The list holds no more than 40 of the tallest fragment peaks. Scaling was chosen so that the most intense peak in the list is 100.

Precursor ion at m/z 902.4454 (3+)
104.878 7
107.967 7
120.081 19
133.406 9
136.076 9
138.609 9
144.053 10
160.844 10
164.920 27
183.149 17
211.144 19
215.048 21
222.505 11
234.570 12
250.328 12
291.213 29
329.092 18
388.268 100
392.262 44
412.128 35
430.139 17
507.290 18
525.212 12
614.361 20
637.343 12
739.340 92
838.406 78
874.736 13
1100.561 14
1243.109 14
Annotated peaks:
120.081 immonium F
136.076 immonium Y
183.149 internal PL-CO
211.144 internal PL
291.213 y1
392.262 y2
507.290 y3
739.340 b5
838.406 b6
Potential peptides:
- [iTRAQ4plex]-TYNTDVPLVLMNSFNTDEDTK[iTRAQ4plex] | fairly confident, 90%
Modified residues: an iTRAQ 4-plex tag on the N-terminus and an iTRAQ 4-plex tag on K21; Formula: C112[13C]6H185N27[15N]2O41S; Theoretical neutral mass: 2704.3145 Da; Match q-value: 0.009; Organism: Mus musculus

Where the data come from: Biological source: Mus musculus. Sample details: material: sperm; itraq mix: Cmtm4 knockout and wild type. Protein cleavage by trypsin. The measurements were made on Q Exactive.